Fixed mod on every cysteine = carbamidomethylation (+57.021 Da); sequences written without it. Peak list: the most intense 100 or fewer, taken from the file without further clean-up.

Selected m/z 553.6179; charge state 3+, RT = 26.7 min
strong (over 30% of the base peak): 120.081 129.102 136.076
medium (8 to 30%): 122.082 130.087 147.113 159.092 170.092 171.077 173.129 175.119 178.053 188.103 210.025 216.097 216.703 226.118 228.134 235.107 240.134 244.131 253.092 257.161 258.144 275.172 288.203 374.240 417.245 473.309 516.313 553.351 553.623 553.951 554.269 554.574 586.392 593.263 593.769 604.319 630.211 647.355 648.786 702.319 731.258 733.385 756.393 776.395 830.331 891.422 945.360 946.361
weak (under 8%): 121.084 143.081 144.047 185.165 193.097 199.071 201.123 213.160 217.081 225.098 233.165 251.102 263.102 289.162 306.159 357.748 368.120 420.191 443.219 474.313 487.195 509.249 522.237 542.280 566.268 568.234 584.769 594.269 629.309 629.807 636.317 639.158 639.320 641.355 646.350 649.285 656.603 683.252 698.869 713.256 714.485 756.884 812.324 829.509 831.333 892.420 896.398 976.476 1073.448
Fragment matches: y(1) at 147.11; y(2) at 275.17; y(3) at 374.24; y(4) at 473.31; y(5) at 586.39; y(6) at 714.49; y(6)++ at 357.75; y(7) at 829.51; y(11)++ at 641.36; y(12)++ at 698.87; y(13)++ at 756.39; b(2) at 263.10; b(5) at 630.21; b(6) at 731.26; b(7) at 830.33; b(8) at 945.36; b(9) at 1073.45; b(10)++ at 593.77; b(13)++ at 756.88; y(1)-H2O at 129.10; y(1)-NH3 at 130.09; y(2)-H2O at 257.16; y(2)-NH3 at 258.14; b(6)-H2O at 713.26; b(7)-H2O at 812.32; b(10)-H2O++ at 584.77; a(2) at 235.11; internal DDH at 368.12; immonium F at 120.08; immonium F iso1 at 121.08; y(4) iso1 at 474.31; b(10)++ iso1 at 594.27; b(7) iso1 at 831.33; b(8) iso1 at 946.36
Peptide: FDDHDTVDKIVVQK 99%
PTMs: none | Chemical formula: C73H115N19O25 | Monoisotopic mass: 1657.8312 Da | Precursor mass error: +0.4 ppm | Cleavages seen: 12 of 13 | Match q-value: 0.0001 | From protein: Heterogeneous nuclear ribonucleoprotein A3 (HNRNPA3, P51991) | Species: Homo sapiens | Neutral mass: 1657.832 Da | Cleavage: one end was not made by the enzyme | Stretches of unproven order: H4-D5

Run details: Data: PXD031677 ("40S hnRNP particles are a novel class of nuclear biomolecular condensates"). Sample: Homo sapiens. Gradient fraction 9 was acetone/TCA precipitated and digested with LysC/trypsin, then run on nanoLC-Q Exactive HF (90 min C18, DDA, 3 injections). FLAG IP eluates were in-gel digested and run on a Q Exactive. Cleaved with trypsin.